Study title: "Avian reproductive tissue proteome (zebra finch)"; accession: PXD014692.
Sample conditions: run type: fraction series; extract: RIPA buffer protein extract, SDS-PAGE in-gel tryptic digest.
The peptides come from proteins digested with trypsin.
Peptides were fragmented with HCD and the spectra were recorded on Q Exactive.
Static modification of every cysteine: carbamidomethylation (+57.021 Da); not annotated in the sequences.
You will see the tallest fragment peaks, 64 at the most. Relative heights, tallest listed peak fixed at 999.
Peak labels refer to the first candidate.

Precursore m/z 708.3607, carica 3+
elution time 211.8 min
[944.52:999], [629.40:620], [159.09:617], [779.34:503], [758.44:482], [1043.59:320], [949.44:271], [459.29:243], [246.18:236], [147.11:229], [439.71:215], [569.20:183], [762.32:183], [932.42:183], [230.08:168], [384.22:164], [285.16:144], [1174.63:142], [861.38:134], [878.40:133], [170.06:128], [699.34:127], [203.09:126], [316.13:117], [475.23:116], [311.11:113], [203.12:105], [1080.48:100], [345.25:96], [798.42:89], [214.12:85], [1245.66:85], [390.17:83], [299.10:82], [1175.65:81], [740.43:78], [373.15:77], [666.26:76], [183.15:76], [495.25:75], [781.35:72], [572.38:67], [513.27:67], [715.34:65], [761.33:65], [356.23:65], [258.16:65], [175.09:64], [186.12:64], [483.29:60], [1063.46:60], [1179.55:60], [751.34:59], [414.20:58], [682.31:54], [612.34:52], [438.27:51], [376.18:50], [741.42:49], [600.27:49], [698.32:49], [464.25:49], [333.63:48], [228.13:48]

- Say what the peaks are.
  147.11: y1 +K | 246.18: y2 +V | 345.25: y3 +V | 459.29: y4 +N | 572.38: y5 +L | 629.40: y6 +G | 758.44: y7 +E | 944.52: y8 +W | 1043.59: y9 +V | 1174.63: y10 +M | 1245.66: y11 +A | 311.11: b2 +YM(+15.99) | 569.20: b5 +NSG | 666.26: b6 +P | 779.34: b7 +I | 878.40: b8 +V | 949.44: b9 +A | 1080.48: b10 +M | 1179.55: b11 +V | 740.43: y7-18 | 464.25: y8-17(2+) | 715.34: b7-64 | 761.33: b7-18 | 762.32: b7-17 | 861.38: b8-17 | 932.42: b9-17 | 1063.46: b10-17 | 751.34: a7 | 175.09: AM-28 internal | 186.12: NV-28 internal | 203.09: AM internal | 214.12: NV internal | 228.13: LN internal | 285.16: GLN internal | 316.13: WE internal | 373.15: WEG internal | 384.22: GLNV internal | 414.20: EGLN internal | 159.09: immonium W

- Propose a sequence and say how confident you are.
    YM(+15.99)NSGPIVAMVWEGLNVVK (0.99)